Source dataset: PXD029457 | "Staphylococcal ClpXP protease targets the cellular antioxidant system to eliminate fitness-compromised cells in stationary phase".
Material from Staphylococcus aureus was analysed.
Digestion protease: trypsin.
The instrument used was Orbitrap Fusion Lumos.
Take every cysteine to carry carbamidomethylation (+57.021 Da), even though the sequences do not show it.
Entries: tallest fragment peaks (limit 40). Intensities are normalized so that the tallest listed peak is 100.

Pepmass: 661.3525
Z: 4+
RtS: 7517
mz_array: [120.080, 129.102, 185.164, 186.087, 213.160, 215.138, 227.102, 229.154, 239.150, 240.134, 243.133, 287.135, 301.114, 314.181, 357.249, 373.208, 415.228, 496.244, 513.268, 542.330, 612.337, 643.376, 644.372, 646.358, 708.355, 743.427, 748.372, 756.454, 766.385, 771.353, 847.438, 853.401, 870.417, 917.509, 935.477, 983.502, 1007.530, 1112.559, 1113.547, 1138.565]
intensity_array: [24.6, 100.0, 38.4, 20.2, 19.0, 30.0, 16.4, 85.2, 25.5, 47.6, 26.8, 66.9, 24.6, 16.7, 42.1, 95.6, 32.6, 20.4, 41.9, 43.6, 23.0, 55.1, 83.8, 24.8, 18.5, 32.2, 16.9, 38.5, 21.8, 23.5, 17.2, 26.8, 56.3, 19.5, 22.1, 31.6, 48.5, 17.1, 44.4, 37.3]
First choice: SALQHAASVAAMFLTTEAVVASIPEK (confidence 60%) / none of these (confidence 40%)
Annotated peaks:
  120.08 F immonium
  129.10 y1-H2O
  373.21 y3
  644.37 y6
  743.43 y7
  748.37 b8-H2O
  766.39 b8
  847.44 b9-H2O
  1007.53 b11
  1138.57 b12